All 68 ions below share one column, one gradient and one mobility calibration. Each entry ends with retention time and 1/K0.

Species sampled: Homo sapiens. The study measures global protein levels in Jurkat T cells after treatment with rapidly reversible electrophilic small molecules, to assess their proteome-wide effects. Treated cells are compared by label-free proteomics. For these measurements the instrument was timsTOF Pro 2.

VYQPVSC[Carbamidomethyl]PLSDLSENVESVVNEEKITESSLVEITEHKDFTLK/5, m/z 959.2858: 50.3 min, 1/K0 1.090
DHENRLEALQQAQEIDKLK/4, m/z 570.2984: 28.6 min, 1/K0 0.886
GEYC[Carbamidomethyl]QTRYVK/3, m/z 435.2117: 16.9 min, 1/K0 0.744
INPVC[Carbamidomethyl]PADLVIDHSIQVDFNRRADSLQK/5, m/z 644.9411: 37.8 min, 1/K0 0.914
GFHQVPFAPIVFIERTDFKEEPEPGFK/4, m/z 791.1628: 42.2 min, 1/K0 0.980
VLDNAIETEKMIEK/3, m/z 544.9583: 28.7 min, 1/K0 0.837
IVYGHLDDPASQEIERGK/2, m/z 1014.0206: 25.4 min, 1/K0 1.193
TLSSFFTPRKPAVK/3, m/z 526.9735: 27.5 min, 1/K0 0.838
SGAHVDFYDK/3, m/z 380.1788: 21.3 min, 1/K0 0.745
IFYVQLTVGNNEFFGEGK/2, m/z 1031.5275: 45.1 min, 1/K0 1.171
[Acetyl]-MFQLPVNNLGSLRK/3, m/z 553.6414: 44.2 min, 1/K0 0.825
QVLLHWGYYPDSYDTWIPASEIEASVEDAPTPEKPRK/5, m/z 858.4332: 44.0 min, 1/K0 1.044
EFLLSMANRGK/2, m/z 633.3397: 29.9 min, 1/K0 0.957
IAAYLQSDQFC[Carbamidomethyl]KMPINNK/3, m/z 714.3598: 31.6 min, 1/K0 0.920
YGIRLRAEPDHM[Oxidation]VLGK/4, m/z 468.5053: 23.8 min, 1/K0 0.806
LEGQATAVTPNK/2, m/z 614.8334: 18.1 min, 1/K0 0.901
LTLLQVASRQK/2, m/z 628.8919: 28.9 min, 1/K0 0.993
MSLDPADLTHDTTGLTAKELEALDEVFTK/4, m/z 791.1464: 50.1 min, 1/K0 0.909
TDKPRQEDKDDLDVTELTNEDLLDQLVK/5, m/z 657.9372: 40.6 min, 1/K0 0.937
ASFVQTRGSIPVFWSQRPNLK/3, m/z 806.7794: 35.3 min, 1/K0 1.038
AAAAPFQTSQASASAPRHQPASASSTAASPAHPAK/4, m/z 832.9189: 19.4 min, 1/K0 1.054
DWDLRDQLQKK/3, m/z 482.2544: 27.6 min, 1/K0 0.739
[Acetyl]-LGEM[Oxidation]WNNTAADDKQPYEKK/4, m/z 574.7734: 19.6 min, 1/K0 0.829
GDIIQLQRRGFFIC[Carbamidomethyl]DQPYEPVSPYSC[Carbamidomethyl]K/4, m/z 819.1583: 37.5 min, 1/K0 0.978
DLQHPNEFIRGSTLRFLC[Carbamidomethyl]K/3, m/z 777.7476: 34.4 min, 1/K0 1.012
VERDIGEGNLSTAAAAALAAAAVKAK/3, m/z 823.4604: 38.1 min, 1/K0 1.101
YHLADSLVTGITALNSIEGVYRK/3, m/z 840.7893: 44.4 min, 1/K0 1.080
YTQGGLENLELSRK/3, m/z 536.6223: 26.7 min, 1/K0 0.829
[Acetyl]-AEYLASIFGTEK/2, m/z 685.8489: 54.5 min, 1/K0 0.984
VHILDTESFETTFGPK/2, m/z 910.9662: 36.4 min, 1/K0 1.124
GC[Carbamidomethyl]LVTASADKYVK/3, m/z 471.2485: 24.3 min, 1/K0 0.801
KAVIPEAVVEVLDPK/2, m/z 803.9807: 39.9 min, 1/K0 1.080
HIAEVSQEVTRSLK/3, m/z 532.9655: 23.6 min, 1/K0 0.864
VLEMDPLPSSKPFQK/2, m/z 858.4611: 31.8 min, 1/K0 1.103
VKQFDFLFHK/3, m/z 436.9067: 31.8 min, 1/K0 0.729
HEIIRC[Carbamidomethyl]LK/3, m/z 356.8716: 17.3 min, 1/K0 0.714
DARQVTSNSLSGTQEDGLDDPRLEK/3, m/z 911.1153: 26.1 min, 1/K0 1.028
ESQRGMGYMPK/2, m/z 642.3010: 19.7 min, 1/K0 0.941
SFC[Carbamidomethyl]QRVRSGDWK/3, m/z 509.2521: 20.9 min, 1/K0 0.787
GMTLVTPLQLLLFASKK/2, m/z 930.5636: 52.8 min, 1/K0 1.227
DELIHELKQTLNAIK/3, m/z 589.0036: 40.1 min, 1/K0 0.824
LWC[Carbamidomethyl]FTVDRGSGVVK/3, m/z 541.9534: 33.3 min, 1/K0 0.822
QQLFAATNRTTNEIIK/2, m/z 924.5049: 28.5 min, 1/K0 1.199
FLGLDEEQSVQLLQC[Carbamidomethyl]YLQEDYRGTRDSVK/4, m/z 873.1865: 46.0 min, 1/K0 1.026
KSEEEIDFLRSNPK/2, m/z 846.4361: 25.3 min, 1/K0 1.092
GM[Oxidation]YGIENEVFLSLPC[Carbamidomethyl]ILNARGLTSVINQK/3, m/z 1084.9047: 51.7 min, 1/K0 1.100
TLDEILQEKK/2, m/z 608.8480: 26.3 min, 1/K0 0.927
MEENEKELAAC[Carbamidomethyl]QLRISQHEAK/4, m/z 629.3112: 23.5 min, 1/K0 0.880
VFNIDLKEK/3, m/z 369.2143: 27.9 min, 1/K0 0.716
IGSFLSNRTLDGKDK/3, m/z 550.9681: 25.1 min, 1/K0 0.832
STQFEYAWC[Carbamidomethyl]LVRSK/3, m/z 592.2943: 36.5 min, 1/K0 0.815
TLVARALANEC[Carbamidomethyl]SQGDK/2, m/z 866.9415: 23.5 min, 1/K0 1.115
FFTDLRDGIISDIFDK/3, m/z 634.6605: 47.6 min, 1/K0 0.840
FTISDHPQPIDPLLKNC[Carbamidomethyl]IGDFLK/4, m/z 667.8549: 42.5 min, 1/K0 0.973
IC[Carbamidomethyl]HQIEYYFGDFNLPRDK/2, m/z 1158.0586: 36.6 min, 1/K0 1.269
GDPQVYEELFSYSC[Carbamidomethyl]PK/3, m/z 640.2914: 40.1 min, 1/K0 0.863
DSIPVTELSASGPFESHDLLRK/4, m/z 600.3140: 36.0 min, 1/K0 0.856
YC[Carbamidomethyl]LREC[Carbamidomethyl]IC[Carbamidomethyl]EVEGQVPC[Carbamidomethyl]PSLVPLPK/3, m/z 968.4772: 41.6 min, 1/K0 1.016
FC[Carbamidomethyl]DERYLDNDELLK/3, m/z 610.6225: 31.4 min, 1/K0 0.852
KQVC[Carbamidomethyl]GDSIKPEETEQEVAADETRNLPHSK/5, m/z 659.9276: 24.7 min, 1/K0 0.913
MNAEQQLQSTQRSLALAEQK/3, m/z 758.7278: 30.9 min, 1/K0 1.010
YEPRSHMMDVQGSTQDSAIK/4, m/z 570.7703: 22.3 min, 1/K0 0.846
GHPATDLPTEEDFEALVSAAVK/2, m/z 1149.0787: 45.7 min, 1/K0 1.245
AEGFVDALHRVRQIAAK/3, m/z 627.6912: 31.5 min, 1/K0 0.872
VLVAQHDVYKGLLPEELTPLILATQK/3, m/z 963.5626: 44.7 min, 1/K0 1.075
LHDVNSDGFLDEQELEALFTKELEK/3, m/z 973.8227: 46.5 min, 1/K0 1.108
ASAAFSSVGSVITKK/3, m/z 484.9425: 27.6 min, 1/K0 0.804
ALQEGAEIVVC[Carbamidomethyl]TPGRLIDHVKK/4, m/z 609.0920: 31.6 min, 1/K0 0.871